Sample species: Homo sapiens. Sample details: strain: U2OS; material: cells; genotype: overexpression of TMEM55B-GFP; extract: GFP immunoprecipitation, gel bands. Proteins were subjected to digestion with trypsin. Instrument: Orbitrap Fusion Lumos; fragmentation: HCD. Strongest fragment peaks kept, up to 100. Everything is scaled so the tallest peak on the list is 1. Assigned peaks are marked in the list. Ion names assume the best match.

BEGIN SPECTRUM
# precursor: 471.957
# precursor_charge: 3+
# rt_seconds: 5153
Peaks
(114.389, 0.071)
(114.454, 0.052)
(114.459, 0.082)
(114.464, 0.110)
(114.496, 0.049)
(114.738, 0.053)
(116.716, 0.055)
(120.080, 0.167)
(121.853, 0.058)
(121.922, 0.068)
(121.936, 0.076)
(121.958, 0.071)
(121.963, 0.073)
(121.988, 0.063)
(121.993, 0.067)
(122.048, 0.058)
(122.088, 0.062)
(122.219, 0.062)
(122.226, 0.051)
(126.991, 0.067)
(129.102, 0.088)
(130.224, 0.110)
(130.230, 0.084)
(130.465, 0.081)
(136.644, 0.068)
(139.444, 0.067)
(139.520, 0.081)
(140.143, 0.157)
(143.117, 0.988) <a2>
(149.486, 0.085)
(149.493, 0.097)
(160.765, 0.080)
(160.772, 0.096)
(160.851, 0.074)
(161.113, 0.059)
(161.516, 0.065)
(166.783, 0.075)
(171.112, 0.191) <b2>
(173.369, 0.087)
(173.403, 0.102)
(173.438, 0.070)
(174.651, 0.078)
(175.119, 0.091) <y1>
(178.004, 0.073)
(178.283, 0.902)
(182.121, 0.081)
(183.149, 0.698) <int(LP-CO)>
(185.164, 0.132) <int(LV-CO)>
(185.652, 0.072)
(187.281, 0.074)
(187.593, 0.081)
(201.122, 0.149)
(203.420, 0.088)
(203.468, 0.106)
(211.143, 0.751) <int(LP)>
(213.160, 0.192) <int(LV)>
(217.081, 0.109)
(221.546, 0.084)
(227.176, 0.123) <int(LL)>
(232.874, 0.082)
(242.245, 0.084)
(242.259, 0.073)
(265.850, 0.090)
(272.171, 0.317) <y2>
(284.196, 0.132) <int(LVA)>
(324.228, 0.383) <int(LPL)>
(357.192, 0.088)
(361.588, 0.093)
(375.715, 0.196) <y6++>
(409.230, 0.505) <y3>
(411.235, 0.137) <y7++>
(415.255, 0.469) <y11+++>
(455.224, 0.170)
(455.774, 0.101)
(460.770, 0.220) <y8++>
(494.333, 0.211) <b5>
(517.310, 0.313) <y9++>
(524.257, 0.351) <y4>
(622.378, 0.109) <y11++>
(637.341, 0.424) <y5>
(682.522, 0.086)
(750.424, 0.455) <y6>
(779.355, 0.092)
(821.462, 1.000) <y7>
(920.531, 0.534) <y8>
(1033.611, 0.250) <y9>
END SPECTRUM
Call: GLPLLVALLDHPR, probability 99%
PTMs: none
Share of listed intensity explained: 61%
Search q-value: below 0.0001
Order taken from the database: G1-L2, P3-L4